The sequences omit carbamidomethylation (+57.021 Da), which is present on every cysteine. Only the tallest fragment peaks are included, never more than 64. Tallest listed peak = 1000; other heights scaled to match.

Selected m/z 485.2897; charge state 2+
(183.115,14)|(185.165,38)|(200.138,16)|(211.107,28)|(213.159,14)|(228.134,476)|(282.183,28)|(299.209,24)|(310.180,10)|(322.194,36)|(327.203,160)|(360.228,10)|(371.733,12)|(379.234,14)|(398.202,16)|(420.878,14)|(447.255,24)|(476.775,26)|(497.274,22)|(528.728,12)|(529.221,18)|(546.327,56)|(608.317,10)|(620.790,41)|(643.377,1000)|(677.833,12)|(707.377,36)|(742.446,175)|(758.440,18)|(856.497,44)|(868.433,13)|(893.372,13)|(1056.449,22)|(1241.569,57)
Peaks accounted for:
y3 +NVK	360.228
y4 +S	447.255
y5 +V	546.327
y6 +P	643.377
y6^2	322.194
y7 +V	742.446
y7^2	371.733
y8 +N	856.497
b2 +LN	228.134
b3 +V	327.203
b2-NH3	211.107
b3-NH3	310.180
b7-NH3	707.377
a2	200.138
a3	299.209
precursor-NH3^2	476.775
internal PVSN	398.202
internal PVSNV	497.274
Proposed peptide: LNVPVSNVK
Posterior probability: 99%
Modified residues: none
Precursor mass error: -0.7 ppm
Intensity explained: 86%
Species: Actinidia chinensis
Neutral mass: 968.565 Da
Residues whose order the peaks leave open: N7-K9

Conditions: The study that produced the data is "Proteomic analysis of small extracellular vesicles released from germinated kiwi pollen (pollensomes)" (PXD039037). Material from Actinidia chinensis was analysed. Recorded for this sample: material: extracellular vesicles from pollen; treatment: germinated pollen; medium: germination medium (10% sucrose, boric acid, calcium nitrate). Digestion: trypsin. The mass spectrometer used for acquisition was TripleTOF 6600.